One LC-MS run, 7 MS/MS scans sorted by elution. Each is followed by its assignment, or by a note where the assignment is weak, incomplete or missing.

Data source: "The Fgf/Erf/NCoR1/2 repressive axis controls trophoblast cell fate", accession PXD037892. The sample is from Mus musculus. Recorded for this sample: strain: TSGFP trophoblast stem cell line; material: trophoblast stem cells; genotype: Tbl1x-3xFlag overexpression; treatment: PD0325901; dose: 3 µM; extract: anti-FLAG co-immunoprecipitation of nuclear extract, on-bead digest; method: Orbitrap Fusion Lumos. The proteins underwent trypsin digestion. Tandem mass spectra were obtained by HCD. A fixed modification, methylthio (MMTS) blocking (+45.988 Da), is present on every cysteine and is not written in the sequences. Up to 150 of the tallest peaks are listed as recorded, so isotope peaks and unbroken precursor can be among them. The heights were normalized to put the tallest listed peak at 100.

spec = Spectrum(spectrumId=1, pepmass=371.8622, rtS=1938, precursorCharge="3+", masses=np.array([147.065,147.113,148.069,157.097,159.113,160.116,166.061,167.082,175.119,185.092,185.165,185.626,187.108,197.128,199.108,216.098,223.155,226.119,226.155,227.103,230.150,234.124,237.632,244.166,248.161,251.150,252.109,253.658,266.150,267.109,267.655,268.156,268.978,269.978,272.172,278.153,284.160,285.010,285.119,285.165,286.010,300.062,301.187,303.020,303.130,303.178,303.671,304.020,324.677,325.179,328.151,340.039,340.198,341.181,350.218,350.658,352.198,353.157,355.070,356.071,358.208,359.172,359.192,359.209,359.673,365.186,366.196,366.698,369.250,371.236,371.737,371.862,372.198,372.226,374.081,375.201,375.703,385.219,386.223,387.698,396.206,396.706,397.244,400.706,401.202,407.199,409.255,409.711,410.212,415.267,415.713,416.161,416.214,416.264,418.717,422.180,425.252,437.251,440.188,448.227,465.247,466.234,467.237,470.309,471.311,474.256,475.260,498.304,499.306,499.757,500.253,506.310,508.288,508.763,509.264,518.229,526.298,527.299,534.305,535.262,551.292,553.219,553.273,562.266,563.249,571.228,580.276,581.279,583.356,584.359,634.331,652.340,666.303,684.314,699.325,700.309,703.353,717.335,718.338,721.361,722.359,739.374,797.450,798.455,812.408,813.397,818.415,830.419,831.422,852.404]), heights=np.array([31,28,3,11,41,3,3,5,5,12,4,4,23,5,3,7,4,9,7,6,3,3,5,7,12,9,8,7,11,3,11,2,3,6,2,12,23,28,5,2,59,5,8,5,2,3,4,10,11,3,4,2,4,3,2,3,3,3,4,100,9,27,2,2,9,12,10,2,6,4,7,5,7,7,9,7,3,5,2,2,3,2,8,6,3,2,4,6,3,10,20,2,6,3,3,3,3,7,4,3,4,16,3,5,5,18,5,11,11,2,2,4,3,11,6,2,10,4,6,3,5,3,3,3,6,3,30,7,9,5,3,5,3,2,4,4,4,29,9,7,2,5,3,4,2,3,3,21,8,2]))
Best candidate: PSVLHNTSMK
Conf.: 99%
Labelled peaks: 147.113 y1, 278.153 y2, 365.186 y3, 466.234 y4, 580.276 y5, 717.335 y6, 359.172 y6++, 830.419 y7, 415.713 y7++, 465.247 y8++, 508.763 y9++, 185.092 b2, 284.160 b3, 397.244 b4, 534.305 b5, 267.655 b5++, 324.677 b6++, 375.201 b7++, 418.717 b8++, 448.227 y4-H2O, 562.266 y5-H2O, 563.249 y5-NH3, 699.325 y6-H2O, 700.309 y6-NH3, 350.658 y6-NH3++, 812.408 y7-H2O, 813.397 y7-NH3, 407.199 y7-NH3++, 499.757 y9-H2O++, 500.253 y9-NH3++, 167.082 b2-H2O, 266.150 b3-H2O, 366.196 b7-H2O++, 818.415 b8-H2O, 409.711 b8-H2O++, 157.097 a2, 369.250 a4, 506.310 a5, 371.862 parent+++, 285.119 int(NTS-H2O), 303.130 int(NTS), 350.218 int(VLH), 353.157 int(HNT), 437.251 int(SVLH), 440.188 int(HNTS), 268.156 b5++ M+1, 285.165 b3 M+1, 325.179 b6++ M+1, 359.673 y6++ M+1, 366.698 b7-H2O++ M+1, 375.703 b7++ M+1, 410.212 b8-H2O++ M+1, 416.214 y7++ M+1, 467.237 y4 M+1, 509.264 y9++ M+1, 581.279 y5 M+1, 718.338 y6 M+1, 831.422 y7 M+1

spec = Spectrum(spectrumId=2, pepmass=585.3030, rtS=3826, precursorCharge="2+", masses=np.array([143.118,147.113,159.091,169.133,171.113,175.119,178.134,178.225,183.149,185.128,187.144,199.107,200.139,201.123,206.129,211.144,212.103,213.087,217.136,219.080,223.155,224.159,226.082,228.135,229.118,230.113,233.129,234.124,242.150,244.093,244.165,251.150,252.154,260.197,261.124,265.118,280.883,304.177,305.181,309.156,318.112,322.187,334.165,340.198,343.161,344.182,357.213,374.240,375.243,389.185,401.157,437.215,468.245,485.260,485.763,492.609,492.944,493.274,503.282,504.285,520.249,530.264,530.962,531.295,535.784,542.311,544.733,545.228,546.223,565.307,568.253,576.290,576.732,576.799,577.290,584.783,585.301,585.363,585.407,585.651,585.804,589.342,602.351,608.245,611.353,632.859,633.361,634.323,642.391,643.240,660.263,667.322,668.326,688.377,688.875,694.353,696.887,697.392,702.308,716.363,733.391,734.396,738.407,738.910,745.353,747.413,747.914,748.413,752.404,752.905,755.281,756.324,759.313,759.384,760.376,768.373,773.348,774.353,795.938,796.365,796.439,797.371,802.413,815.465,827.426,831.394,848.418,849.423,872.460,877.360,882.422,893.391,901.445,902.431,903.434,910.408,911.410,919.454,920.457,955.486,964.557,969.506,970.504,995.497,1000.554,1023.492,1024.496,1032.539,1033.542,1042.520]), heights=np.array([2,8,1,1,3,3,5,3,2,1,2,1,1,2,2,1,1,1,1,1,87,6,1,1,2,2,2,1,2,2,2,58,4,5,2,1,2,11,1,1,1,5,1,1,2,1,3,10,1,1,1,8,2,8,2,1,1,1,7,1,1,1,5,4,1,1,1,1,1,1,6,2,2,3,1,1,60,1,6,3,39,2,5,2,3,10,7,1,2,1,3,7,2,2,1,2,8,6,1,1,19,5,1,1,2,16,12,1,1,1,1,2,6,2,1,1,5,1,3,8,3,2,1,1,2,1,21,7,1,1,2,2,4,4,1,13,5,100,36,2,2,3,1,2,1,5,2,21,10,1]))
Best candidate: HIAN[+0.9840]MVENLK
Conf.: 99%
Labelled peaks: 147.113 y1, 260.197 y2, 374.240 y3, 503.282 y4, 602.351 y5, 733.391 y6, 848.418 y7, 919.454 y8, 1032.539 y9, 251.150 b2, 322.187 b3, 437.215 b4, 568.253 b5, 667.322 b6, 334.165 b6++, 796.365 b7, 910.408 b8, 1023.492 b9, 357.213 y3-NH3, 716.363 y6-NH3, 831.394 y7-NH3, 901.445 y8-H2O, 902.431 y8-NH3, 304.177 b3-H2O, 223.155 a2, 768.373 a7, 995.497 a9, 585.301 parent++, 185.128 int(IA), 200.139 int(NL-CO), 201.123 int(VE-CO), 226.082 int(EN-H2O), 228.135 int(NL), 229.118 int(VE), 244.093 int(EN), 318.112 int(AN[+0.9840]M), 343.161 int(VEN), 224.159 a2 M+1, 252.154 b2 M+1, 305.181 b3-H2O M+1, 375.243 y3 M+1, 504.285 y4 M+1, 668.326 b6 M+1, 734.396 y6 M+1, 797.371 b7 M+1, 849.423 y7 M+1, 903.434 y8-NH3 M+1, 911.410 b8 M+1, 920.457 y8 M+1, 1024.496 b9 M+1, 1033.542 y9 M+1

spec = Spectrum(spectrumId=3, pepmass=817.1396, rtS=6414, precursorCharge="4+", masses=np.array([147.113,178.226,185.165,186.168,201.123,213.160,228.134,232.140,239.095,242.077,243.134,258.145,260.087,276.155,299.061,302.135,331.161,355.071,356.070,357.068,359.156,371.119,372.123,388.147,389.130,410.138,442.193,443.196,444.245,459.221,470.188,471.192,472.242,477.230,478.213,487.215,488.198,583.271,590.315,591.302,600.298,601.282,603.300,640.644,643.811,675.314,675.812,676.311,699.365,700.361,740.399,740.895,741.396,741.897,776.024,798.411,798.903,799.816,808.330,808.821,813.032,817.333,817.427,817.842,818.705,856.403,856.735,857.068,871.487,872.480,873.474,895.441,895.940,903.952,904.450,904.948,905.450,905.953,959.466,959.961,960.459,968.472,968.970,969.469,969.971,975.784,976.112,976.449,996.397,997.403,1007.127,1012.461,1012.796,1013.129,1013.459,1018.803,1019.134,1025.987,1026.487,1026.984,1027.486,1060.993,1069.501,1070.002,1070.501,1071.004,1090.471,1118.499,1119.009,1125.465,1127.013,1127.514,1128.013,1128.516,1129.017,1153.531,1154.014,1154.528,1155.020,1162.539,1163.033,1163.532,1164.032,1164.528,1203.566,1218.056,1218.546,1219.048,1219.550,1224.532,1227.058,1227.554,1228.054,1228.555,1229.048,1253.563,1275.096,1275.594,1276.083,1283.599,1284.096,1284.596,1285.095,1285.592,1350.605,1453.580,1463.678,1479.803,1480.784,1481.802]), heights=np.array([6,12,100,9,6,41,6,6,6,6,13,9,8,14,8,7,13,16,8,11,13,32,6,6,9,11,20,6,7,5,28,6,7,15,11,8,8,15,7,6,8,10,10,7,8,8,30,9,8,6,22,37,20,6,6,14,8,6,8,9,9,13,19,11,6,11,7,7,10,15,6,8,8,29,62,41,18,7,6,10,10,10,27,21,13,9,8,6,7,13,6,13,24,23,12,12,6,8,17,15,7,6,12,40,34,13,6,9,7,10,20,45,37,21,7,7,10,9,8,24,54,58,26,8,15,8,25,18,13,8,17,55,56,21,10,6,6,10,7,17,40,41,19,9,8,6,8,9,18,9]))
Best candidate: IVQGSDVLEADSDEPDDHRVSEPLAISN[+0.9840]EK
Conf.: 90%
Labelled peaks: 147.113 y1, 276.155 y2, 478.213 y4, 591.302 y5, 872.480 y8, 1480.784 y13, 740.895 y13++, 798.411 y14++, 904.450 y16++, 603.300 y16+++, 968.970 y17++, 1026.487 y18++, 1070.002 y19++, 1127.514 y20++, 1163.033 y21++, 1227.554 y22++, 1284.096 y23++, 856.403 y23+++, 975.784 y27+++, 213.160 b2, 600.298 b6, 699.365 b7, 258.145 y2-H2O, 895.441 y16-H2O++, 959.961 y17-H2O++, 1060.993 y19-H2O++, 1118.499 y20-H2O++, 1154.014 y21-H2O++, 1218.546 y22-H2O++, 583.271 b6-NH3, 185.165 a2, 201.123 int(IS), 228.134 int(VQ), 242.077 int(GSD-H2O), 243.134 int(LE), 260.087 int(GSD), 302.135 int(SDV), 359.156 int(GSDV), 388.147 int(QGSD), 389.130 int(ADSD), 186.168 a2 M+1, 741.396 y13++ M+1, 741.897 y13++ M+2, 856.735 y23+++ M+1, 857.068 y23+++ M+2, 895.940 y16-H2O++ M+1, 904.948 y16++ M+1, 905.450 y16++ M+2, 905.953 y16++ M+3, 960.459 y17-H2O++ M+1, 969.469 y17++ M+1, 969.971 y17++ M+2, 976.112 y27+++ M+1, 976.449 y27+++ M+2, 1026.984 y18++ M+1, 1027.486 y18++ M+2, 1070.501 y19++ M+1, 1071.004 y19++ M+2, 1119.009 y20-H2O++ M+1, 1128.013 y20++ M+1, 1128.516 y20++ M+2, 1129.017 y20++ M+3, 1163.532 y21++ M+1, 1164.032 y21++ M+2, 1164.528 y21++ M+3, 1219.048 y22-H2O++ M+1, 1219.550 y22-H2O++ M+2, 1228.054 y22++ M+1, 1228.555 y22++ M+2, 1229.048 y22++ M+3, 1284.596 y23++ M+1, 1285.095 y23++ M+2, 1285.592 y23++ M+3

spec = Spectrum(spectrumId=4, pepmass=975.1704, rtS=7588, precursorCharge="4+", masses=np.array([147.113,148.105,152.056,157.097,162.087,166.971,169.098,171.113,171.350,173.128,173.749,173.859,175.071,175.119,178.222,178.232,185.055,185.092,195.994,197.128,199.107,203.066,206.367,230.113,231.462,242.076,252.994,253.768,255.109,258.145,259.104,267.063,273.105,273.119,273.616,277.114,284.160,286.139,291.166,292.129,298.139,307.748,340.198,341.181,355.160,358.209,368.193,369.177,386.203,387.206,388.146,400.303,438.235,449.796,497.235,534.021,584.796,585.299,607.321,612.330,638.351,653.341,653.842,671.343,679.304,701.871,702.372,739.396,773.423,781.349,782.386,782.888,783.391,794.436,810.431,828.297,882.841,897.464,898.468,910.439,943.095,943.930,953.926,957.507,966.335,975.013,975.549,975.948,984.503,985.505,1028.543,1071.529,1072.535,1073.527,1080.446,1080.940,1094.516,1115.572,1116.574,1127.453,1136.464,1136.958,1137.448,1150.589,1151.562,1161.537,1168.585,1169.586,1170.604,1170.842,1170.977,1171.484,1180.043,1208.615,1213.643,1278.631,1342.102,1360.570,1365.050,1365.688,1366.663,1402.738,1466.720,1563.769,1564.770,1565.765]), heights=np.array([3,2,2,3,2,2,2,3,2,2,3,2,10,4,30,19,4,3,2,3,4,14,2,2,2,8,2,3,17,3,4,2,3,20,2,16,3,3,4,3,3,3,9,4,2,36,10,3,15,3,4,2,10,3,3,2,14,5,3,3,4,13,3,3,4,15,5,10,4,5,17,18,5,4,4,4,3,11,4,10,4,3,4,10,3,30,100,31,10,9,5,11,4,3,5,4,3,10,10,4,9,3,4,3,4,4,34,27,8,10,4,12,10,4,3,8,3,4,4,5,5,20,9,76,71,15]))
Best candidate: DSGQPEDLSHCPMEEDSEKPAEAQAPSSSATSLFSGK selected as M+2
Conf.: 90%
Labelled peaks: 147.113 y1, 291.166 y3, 438.235 y4, 638.351 y6, 739.396 y7, 810.431 y8, 897.464 y9, 984.503 y10, 1071.529 y11, 1168.585 y12, 584.796 y12++, 203.066 b2, 388.146 b4, 1151.562 y12-NH3, 185.055 b2-H2O, 242.076 b3-H2O, 175.071 a2, 255.109 int(SGQ-H2O), 273.119 int(SGQ), 292.129 int(FSG), 298.139 int(PAE), 355.160 int(QPE), 368.193 int(AQAP), 369.177 int(PAEA), 497.235 int(PAEAQ), 679.304 int(PEDLSH), 585.299 y12++ M+1, 898.468 y9 M+1, 985.505 y10 M+1, 1072.535 y11 M+1, 1169.586 y12 M+1

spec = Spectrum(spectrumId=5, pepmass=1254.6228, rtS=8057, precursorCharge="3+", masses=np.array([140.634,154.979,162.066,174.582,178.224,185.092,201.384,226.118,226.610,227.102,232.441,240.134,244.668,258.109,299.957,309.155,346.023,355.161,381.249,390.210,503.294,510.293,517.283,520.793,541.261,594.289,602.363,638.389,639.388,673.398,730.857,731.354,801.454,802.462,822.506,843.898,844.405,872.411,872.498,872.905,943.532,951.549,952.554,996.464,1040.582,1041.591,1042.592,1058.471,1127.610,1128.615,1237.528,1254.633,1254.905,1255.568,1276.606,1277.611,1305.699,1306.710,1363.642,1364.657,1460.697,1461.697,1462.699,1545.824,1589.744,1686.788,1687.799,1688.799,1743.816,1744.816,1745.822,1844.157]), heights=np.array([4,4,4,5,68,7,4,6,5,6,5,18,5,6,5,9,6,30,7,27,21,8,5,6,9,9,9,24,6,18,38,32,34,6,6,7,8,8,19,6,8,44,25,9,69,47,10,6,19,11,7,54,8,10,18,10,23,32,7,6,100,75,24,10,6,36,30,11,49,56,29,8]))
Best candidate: ALEKPVLAEPQEPAASVDTAGPEPSCSPAAGAAVLSQR selected as M+1
Conf.: 99%
Labelled peaks: 390.210 y3, 503.294 y4, 602.363 y5, 673.398 y6, 801.454 y8, 872.498 y9, 943.532 y10, 1040.582 y11, 520.793 y11++, 1127.610 y12, 1276.606 y13, 1363.642 y14, 1460.697 y15, 730.857 y15++, 1589.744 y16, 1686.788 y17, 843.898 y17++, 1743.816 y18, 872.411 y18++, 638.389 b6, 822.506 b8, 951.549 b9, 1305.699 b12, 185.092 int(PS), 226.118 int(PQ), 227.102 int(EP), 240.134 int(PAA), 258.109 int(QE), 355.161 int(EPQ), 381.249 int(PVLA), 510.293 int(PVLAE), 541.261 int(PAASVD), 594.289 int(PQEPAA), 639.388 b6 M+1, 731.354 y15++ M+1, 802.462 y8 M+1, 844.405 y17++ M+1, 872.905 y18++ M+1, 952.554 b9 M+1, 1041.591 y11 M+1, 1042.592 y11 M+2, 1128.615 y12 M+1, 1277.611 y13 M+1, 1306.710 b12 M+1, 1364.657 y14 M+1, 1461.697 y15 M+1, 1462.699 y15 M+2, 1687.799 y17 M+1, 1688.799 y17 M+2, 1744.816 y18 M+1, 1745.822 y18 M+2

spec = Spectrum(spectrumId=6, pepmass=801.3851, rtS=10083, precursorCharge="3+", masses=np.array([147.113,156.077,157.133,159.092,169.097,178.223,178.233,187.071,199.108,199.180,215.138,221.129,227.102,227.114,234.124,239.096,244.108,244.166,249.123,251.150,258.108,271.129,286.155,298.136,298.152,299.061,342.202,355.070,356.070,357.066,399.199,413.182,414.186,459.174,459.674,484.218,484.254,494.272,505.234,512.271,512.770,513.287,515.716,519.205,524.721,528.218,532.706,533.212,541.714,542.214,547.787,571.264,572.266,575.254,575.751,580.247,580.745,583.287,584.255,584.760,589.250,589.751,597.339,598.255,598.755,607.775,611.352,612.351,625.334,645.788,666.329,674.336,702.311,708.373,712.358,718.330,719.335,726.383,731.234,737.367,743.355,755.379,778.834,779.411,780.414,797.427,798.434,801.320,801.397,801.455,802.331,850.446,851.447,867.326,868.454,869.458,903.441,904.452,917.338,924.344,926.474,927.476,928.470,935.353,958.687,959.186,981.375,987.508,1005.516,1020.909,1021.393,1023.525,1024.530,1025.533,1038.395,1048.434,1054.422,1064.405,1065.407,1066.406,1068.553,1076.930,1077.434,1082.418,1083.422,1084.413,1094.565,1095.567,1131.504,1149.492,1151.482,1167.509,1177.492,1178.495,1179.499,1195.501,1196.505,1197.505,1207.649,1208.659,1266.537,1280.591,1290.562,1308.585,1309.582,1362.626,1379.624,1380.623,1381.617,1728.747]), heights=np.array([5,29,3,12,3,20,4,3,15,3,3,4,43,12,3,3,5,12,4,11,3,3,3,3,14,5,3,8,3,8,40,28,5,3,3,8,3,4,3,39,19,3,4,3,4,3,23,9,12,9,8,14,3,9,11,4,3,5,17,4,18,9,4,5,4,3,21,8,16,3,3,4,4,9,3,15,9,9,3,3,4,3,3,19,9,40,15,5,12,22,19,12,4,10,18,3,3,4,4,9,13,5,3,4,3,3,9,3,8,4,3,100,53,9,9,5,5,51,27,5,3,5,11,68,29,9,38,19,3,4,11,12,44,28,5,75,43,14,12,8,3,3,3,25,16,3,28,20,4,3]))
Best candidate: FTGQHFCGGTLIAPEWVLTAAH
Conf.: 99%
Labelled peaks: 156.077 y1, 227.114 y2, 298.152 y3, 399.199 y4, 611.352 y6, 797.427 y7, 926.474 y8, 1023.525 y9, 512.271 y9++, 1094.565 y10, 547.787 y10++, 1207.649 y11, 249.123 b2, 571.264 b5, 718.330 b6, 867.326 b7, 924.344 b8, 981.375 b9, 1082.418 b10, 541.714 b10++, 1195.501 b11, 598.255 b11++, 1308.585 b12, 1379.624 b13, 494.272 y5-H2O, 1005.516 y9-H2O, 1064.405 b10-H2O, 532.706 b10-H2O++, 1177.492 b11-H2O, 589.250 b11-H2O++, 645.788 b12-H2O++, 221.129 a2, 1054.422 a10, 1167.509 a11, 1280.591 a12, 169.097 int(AP), 199.108 int(PE-CO), 215.138 int(TL), 227.102 int(PE), 286.155 int(WV), 413.182 int(PEW), 484.218 int(APEW), 625.334 int(PEWVL), 726.383 int(PEWVLT), 159.092 imm W, 414.186 int(PEW) M+1, 512.770 y9++ M+1, 533.212 b10-H2O++ M+1, 542.214 b10++ M+1, 572.266 b5 M+1, 589.751 b11-H2O++ M+1, 598.755 b11++ M+1, 612.351 y6 M+1, 719.335 b6 M+1, 798.434 y7 M+1, 927.476 y8 M+1, 1024.530 y9 M+1, 1025.533 y9 M+2, 1065.407 b10-H2O M+1, 1066.406 b10-H2O M+2, 1083.422 b10 M+1, 1095.567 y10 M+1, 1178.495 b11-H2O M+1, 1179.499 b11-H2O M+2, 1196.505 b11 M+1, 1197.505 b11 M+2, 1208.659 y11 M+1, 1309.582 b12 M+1, 1380.623 b13 M+1, 1381.617 b13 M+2

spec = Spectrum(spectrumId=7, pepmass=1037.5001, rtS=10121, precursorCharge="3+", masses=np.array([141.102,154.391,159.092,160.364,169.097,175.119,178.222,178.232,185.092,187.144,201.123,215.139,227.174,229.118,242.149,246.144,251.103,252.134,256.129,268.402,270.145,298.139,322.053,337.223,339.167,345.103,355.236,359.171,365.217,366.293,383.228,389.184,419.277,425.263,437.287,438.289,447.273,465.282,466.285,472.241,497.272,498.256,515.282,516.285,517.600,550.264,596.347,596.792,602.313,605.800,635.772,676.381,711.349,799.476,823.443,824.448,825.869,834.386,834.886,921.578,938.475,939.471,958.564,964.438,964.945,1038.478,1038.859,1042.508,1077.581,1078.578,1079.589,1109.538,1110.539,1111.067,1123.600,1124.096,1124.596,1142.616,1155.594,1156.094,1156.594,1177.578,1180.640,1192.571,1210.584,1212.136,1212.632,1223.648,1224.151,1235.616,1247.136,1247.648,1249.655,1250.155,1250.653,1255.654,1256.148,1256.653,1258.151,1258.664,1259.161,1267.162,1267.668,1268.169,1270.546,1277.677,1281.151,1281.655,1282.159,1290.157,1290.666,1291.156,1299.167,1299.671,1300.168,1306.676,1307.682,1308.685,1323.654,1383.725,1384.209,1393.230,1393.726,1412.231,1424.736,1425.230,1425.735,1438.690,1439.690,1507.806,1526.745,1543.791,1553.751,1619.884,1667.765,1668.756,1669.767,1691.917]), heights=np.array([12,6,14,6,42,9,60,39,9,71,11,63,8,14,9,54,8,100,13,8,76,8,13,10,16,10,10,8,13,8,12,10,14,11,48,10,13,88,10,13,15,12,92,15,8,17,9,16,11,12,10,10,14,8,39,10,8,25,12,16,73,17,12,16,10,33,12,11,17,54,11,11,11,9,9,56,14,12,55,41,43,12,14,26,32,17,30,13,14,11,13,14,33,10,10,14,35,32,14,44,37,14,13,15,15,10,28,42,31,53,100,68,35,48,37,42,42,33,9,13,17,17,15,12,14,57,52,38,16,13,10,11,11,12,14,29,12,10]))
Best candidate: CGDYEGALTAYTQALSLGATPQDQAILHR selected as M+1
Conf.: 65%
Labelled peaks: 175.119 y1, 425.263 y3, 1077.581 y9, 1249.655 y11, 1306.676 y12, 1619.884 y15, 322.053 b3, 1078.578 y9 M+1, 1079.589 y9 M+2, 1250.653 y11 M+1, 1307.682 y12 M+1, 1308.685 y12 M+2